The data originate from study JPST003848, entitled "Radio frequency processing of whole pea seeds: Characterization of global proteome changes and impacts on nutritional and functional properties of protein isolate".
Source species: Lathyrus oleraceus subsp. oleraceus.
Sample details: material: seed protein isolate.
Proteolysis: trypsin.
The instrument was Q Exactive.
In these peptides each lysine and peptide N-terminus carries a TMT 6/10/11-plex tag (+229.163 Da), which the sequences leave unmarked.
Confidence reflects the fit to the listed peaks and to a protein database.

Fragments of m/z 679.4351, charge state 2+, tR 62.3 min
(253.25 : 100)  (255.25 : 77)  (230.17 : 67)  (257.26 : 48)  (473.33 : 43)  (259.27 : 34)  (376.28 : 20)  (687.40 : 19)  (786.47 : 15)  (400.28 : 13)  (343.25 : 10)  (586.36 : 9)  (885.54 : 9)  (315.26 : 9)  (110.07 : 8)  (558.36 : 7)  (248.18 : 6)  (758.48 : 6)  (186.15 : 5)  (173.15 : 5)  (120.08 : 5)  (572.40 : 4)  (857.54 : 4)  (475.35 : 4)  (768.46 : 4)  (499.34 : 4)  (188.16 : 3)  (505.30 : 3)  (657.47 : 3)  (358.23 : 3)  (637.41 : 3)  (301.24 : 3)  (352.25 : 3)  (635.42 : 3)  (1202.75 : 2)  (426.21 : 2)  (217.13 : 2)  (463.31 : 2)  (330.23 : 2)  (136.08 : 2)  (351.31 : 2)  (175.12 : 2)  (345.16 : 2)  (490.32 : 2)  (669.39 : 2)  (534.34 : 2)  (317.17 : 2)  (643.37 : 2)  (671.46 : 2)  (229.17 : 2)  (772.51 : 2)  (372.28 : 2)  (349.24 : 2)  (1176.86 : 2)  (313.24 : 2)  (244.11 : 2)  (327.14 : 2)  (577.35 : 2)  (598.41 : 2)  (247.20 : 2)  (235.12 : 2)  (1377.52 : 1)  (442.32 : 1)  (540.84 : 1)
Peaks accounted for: 376.28 = y(1); 473.33 = y(2); 572.40 = y(3); 671.46 = y(4); 772.51 = y(5); 343.25 = b(1); 400.28 = b(2); 586.36 = b(3); 687.40 = b(4); 786.47 = b(5); 885.54 = b(6); 669.39 = b(4)-H2O; 768.46 = b(5)-H2O; 315.26 = a(1); 372.28 = a(2); 558.36 = a(3); 758.48 = a(5); 857.54 = a(6); 327.14 = GWT-H2O internal; 345.16 = GWT internal; 230.17 = intact tag
Sequences that fit:
#1 LGWTVVPK (very high, 99%)
Modifications: only the fixed ones | Formula: C60[13C]8H110N12[15N]2O14 | Calculated monoisotopic mass: 1356.8535 Da | Precursor mass error: +1.6 ppm | Matched intensity: 41% | Cleavages seen: 7 of 7 | Source protein: Aminotransferase class I/classII large domain-containing protein (KIW84_072703, A0A9D4ZXV3) | Species: Pisum sativum | Measured neutral mass: 1356.856 Da